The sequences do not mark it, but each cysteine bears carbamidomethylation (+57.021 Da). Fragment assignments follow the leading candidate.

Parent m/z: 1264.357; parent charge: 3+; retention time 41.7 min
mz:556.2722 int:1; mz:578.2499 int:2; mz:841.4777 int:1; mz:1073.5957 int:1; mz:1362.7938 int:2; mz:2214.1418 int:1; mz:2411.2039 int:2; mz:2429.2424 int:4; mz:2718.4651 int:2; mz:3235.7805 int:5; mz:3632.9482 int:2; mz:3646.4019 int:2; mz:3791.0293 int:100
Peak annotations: 556.27 = b6+ | 841.48 = y9+ | 1073.60 = b11+ | 1362.79 = y14+ | 2214.14 = b23+ | 2411.20 = b26-H2O+ | 2429.24 = b26+ | 2718.47 = y29+ | 3235.78 = y34+ | 3632.95 = y38+ | 3791.03 = precursor+
Possible sequences:
* ASPATQPPPLLPPSTPGPDATVVGSAPTPLLPPSATAAVK + a sodium ion in place of a proton (+21.982 Da) (site open) (prob. 0.40)
Measured neutral mass: 3790.049 Da

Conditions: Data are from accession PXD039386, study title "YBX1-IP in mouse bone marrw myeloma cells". Taxon: Mus musculus. Enzymatic digestion was performed using trypsin. Instrument: Q Exactive HF; fragmentation: CID.